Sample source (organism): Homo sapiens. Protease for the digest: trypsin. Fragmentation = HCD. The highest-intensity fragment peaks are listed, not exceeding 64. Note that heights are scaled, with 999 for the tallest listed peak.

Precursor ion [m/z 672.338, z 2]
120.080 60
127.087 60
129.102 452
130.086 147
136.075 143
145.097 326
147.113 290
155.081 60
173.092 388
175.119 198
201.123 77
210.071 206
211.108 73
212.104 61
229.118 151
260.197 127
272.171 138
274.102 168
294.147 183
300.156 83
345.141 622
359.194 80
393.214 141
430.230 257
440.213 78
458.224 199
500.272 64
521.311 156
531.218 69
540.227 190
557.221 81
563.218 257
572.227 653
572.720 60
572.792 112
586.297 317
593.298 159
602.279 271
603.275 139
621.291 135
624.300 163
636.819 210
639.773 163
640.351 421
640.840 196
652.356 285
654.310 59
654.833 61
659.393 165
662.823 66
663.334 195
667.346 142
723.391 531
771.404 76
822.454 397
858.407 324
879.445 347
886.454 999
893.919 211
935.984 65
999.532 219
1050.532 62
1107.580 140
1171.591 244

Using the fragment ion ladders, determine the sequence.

The precursor at m/z 672.338 with charge 2+ has a neutral mass of 1342.661 Da.

Reading the y ions from the C-terminus, with water plus a proton (19.018) as the start:
y1 147.113: +128.095 = K
y2 294.147: +147.034 = M(+15.99)
y3 393.214: +99.067 = V
y4 521.311: +128.097 = K
y5 652.356: +131.045 = M
y6 723.391: +71.035 = A
y7 886.454: +163.063 = Y
y8 999.532: +113.078 = L/I
y10 1171.591: +172.059 = possibly D + G
MH+ minus the last y ion: 172.08 = possibly A + T

b series, N-terminal end first, starting from the mass of a proton (1.007):
b2 173.092: +172.085 = possibly A + T
b4 345.141: +172.049 = possibly D + G
b5 458.224: +113.083 = L/I
b6 621.291: +163.067 = Y
b? 1050.532: +429.241 = a gap, left open
Taking water and the last b ion from MH+ leaves 275.13 = possibly F + Q, or K + M(+15.99)

Sequence with mass gaps: [172.085][172.049]LYAMKVM[+15.9949]K. I and L are not distinguished.

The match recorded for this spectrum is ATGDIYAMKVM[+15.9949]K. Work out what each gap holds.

- AT: calculated 172.085, observed 172.085
- GD: calculated 172.048, observed 172.049
Whole peptide: calculated 1342.662 Da, measured 1342.661.

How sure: near certain, 99%
Fragment annotation: [(886.45, "y7"), (345.14, "b4"), (723.39, "y6"), (129.10, "y1-H2O"), (822.45, "y7-CH4SO"), (173.09, "b2"), (145.10, "a2"), (586.30, "y10(2+)"), (147.11, "y1"), (652.36, "y5"), (430.23, "a5"), (1171.59, "y10"), (999.53, "y8"), (636.82, "y11(2+)"), (458.22, "b5"), (663.33, "precursor-H2O(2+)"), (294.15, "y2"), (274.10, "TGD internal"), (659.39, "y6-CH4SO"), (521.31, "y4"), (229.12, "DI internal"), (130.09, "y1-NH3"), (136.08, "immonium Y"), (393.21, "y3"), (1107.58, "y10-CH4SO"), (603.28, "b6-H2O"), (621.29, "b6"), (440.21, "b5-H2O"), (201.12, "DI-CO internal"), (500.27, "y8(2+)"), (1050.53, "b10"), (212.10, "b3-H2O"), (155.08, "b2-H2O")]